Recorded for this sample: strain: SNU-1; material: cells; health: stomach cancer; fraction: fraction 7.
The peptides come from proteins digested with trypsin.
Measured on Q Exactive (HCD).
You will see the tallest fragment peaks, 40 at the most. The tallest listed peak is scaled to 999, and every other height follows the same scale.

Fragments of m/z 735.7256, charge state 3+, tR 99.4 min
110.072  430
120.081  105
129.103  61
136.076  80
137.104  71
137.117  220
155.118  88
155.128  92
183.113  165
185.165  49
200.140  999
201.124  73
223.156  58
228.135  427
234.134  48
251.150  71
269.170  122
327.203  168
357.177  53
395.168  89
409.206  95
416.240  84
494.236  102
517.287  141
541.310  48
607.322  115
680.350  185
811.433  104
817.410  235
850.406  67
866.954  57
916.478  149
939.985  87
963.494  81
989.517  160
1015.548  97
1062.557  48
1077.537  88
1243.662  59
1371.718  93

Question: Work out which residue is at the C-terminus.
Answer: Lysine, symbol K.

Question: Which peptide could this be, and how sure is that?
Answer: NLVEQHIQDIVVHYTFNK[+8.0142]
Confidence: 99%

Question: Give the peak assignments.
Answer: immonium H (110.072), immonium F (120.081), immonium Y (136.076), y1-H2O (137.117), y1 (155.128), a2 (200.140), int(HI-CO) (223.156), b2 (228.135), int(HI) (251.150), y2 (269.170), b3 (327.203), int(VEQ) (357.177), int(EQH) (395.168), y6(2+) (409.206), y3 (416.240), int(VEQH) (494.236), y4 (517.287), y5 (680.350), y13(2+) (811.433), y6 (817.410), y14-NH3(2+) (866.954), y7 (916.478), y15(2+) (939.985), y16(2+) (989.517), y8 (1015.548), b9 (1077.537), y10 (1243.662), y11 (1371.718)

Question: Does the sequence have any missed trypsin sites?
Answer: No site was missed.

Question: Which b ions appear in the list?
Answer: b2, b3 and b9.

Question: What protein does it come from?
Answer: Dolichyl-diphosphooligosaccharide--protein glycosyltransferase subunit 1 (RPN1, P04843), residues 415 to 432.